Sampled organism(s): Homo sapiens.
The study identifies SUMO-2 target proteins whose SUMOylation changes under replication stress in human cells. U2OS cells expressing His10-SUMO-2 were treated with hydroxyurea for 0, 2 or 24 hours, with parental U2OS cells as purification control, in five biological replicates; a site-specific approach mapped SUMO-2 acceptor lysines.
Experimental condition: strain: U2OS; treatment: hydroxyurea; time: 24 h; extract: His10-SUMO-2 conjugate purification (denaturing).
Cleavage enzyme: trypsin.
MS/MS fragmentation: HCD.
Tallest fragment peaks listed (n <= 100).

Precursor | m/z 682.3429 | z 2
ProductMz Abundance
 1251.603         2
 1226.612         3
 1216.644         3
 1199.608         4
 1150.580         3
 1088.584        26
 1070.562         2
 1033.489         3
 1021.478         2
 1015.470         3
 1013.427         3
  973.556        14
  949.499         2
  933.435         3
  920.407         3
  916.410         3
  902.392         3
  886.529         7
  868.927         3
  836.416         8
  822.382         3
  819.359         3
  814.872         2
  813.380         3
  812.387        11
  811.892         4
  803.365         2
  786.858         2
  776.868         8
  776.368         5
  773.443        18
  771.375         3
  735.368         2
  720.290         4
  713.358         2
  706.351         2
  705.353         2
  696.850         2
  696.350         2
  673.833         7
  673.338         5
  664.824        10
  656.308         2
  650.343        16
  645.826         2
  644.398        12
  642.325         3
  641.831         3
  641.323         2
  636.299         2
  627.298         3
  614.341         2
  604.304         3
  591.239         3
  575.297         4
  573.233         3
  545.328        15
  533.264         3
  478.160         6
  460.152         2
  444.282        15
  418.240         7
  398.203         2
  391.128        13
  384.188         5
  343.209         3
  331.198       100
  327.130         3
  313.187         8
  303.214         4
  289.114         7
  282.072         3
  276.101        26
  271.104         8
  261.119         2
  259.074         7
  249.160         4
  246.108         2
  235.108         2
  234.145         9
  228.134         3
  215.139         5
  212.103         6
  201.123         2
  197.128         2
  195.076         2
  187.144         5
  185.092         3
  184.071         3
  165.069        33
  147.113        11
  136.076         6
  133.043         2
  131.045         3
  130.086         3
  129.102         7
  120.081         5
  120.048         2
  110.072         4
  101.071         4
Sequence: M[+15.9949]QDSLEVTLPSK [0.99]
Mods: oxidation on M1 | Elemental formula: C57H98N14O22S | Share of listed intensity explained: 62% | Measured neutral mass: 1362.671 Da
Peak assignments:
y1 147.113
y2 234.145
y3 331.198
y4 444.282
y5 545.328
y6 644.398
y7 773.443
y8 886.529
y9 973.556
y10 1088.584
y11 1216.644
b2 276.101
b3 391.128
b4 478.160
b5 591.239
b6 720.290
b7 819.359
b8 920.407
b9 1033.489
y1-18 129.102
y1-17 130.086
y3-18 313.187
y11-17 1199.608
b2-64 212.103
b2-17 259.074
b3-64 327.130
b4-18 460.152
b5-18 573.233
b8-18 902.392
b9-18 1015.470
a1 120.048
parent-64^2 650.343
parent-18^2 673.338
parent-17^2 673.833
internal PS 185.092
internal TL-28 187.144
internal TL-18 197.128
internal SL 201.123
internal TL 215.139
imm Q 101.071